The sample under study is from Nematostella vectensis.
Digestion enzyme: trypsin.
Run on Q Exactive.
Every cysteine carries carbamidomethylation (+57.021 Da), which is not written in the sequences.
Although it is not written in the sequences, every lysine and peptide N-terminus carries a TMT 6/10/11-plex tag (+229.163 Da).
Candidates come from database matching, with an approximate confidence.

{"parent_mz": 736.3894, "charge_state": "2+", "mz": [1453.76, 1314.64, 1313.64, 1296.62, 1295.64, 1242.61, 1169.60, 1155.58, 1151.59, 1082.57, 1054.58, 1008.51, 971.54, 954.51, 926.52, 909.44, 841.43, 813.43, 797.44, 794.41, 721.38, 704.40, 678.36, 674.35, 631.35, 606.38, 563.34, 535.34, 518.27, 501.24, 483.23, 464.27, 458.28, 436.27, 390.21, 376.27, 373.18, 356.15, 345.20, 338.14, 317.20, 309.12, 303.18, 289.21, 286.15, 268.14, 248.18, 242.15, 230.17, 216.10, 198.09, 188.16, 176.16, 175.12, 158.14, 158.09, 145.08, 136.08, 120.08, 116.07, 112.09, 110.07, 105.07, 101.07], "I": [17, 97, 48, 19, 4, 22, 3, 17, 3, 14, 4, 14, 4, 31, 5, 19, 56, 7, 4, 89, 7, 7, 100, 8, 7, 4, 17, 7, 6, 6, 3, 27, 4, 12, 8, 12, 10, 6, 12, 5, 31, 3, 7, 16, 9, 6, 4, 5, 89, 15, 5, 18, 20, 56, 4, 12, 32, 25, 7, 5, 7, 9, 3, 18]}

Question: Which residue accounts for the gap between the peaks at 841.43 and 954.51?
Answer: Here the gap is 113.08, a match for leucine or isoleucine (L/I) with its residue mass of 113.08.

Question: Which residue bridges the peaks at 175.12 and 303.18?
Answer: Peak-to-peak difference 128.06; matches glutamine (Q), residue mass 128.06.

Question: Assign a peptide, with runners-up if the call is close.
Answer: SFVDYLQSQR
Match probability: 0.99
Could also be: none found

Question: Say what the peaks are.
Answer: 101.07 [Imm-Q], 112.09 [Imm-R-NH3], 120.08 [Imm-F], 136.08 [Imm-Y], 158.09 [y1-NH3], 175.12 [y1], 198.09 [internal QS-H2O], 216.10 [internal QS], 230.17 [intact tag], 242.15 [internal LQ], 286.15 [y2-NH3], 289.21 [a1], 303.18 [y2], 317.20 [b1], 373.18 [y3-NH3], 390.21 [y3], 436.27 [a2], 464.27 [b2], 501.24 [y4-NH3], 518.27 [y4], 535.34 [a3], 563.34 [b3], 631.35 [y5], 678.36 [b4], 794.41 [y6], 813.43 [a5], 841.43 [b5], 909.44 [y7], 926.52 [a6], 954.51 [b6], 1008.51 [y8], 1054.58 [a7], 1082.57 [b7], 1151.59 [b8-H2O], 1155.58 [y9], 1169.60 [b8]

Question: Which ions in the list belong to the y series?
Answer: y1, y2, y3, y4, y5, y6, y7, y8 and y9.

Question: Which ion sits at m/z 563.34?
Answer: Identity of m/z 563.34: b3 - the first 3 residues (SFV), charge 1+.

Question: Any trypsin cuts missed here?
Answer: None were missed.

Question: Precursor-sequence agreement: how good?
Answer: The m/z should be 736.3908 in theory, so the error is -1.9 ppm.